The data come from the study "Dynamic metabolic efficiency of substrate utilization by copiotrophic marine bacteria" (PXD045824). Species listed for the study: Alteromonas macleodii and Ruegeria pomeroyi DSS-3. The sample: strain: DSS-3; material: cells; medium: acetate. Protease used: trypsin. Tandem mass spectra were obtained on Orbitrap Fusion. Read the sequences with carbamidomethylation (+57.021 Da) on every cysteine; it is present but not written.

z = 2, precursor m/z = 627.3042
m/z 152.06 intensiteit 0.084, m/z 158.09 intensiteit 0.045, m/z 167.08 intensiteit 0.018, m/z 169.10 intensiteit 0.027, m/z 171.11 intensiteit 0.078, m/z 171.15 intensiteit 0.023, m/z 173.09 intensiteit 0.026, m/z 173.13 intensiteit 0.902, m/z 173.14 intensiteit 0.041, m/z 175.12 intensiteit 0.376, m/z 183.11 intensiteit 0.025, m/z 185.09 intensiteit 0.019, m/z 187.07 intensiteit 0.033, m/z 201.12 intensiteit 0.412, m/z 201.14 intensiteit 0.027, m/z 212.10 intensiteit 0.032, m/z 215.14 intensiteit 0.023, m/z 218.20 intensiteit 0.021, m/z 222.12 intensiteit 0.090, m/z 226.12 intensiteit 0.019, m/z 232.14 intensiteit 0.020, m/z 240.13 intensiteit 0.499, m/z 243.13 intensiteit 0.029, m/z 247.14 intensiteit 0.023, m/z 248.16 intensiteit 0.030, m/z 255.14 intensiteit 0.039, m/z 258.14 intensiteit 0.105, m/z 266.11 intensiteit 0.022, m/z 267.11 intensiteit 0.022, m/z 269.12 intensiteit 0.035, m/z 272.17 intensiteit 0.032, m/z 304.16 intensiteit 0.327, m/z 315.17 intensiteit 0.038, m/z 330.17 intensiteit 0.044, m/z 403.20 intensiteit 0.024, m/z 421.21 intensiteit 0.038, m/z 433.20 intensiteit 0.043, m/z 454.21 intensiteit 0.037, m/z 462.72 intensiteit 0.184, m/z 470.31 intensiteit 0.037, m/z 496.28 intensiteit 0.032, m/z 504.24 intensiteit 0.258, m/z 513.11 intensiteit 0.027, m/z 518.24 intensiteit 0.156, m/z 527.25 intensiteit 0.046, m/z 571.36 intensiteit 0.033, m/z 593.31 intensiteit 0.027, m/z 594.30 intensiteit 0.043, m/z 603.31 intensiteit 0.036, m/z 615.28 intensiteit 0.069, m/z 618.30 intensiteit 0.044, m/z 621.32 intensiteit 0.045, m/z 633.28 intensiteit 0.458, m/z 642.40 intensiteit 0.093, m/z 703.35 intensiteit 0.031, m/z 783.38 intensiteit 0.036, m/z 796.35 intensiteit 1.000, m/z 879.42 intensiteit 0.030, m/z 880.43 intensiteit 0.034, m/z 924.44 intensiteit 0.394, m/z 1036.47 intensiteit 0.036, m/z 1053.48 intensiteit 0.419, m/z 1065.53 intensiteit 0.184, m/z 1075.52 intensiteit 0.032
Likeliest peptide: SLEKYEAEER - almost certain
Modifications: none
Elemental formula: C53H84N14O21
Monoisotopic mass: 1252.5935 Da
Intensity explained: 80%
Backbone bonds with an ion: 8 of 9
Source protein: Uncharacterized protein (SPO2723a, V5UYX9)
Position in protein: 5-14
Protein's organism: Ruegeria pomeroyi
Measured neutral mass: 1252.594 Da
Marked peaks: 158.09 (y1-NH3), 173.13 (a2), 175.12 (y1), 183.11 (b2-H2O), 201.12 (b2), 215.14 (internal-LE-CO), 240.13 (internal-EK-H2O), 243.13 (internal-LE), 258.14 (internal-EK), 304.16 (y2), 330.17 (b3), 403.20 (internal-EKY-H2O), 421.21 (internal-EKY), 433.20 (y3), 454.21 (y7-NH3++), 462.72 (y7++), 504.24 (y4), 518.24 (y8-H2O++), 527.25 (y8++), 603.31 (b5-H2O), 615.28 (y5-H2O), 618.30 (p-H2O++), 621.32 (b5), 633.28 (y5), 796.35 (y6), 924.44 (y7), 1053.48 (y8)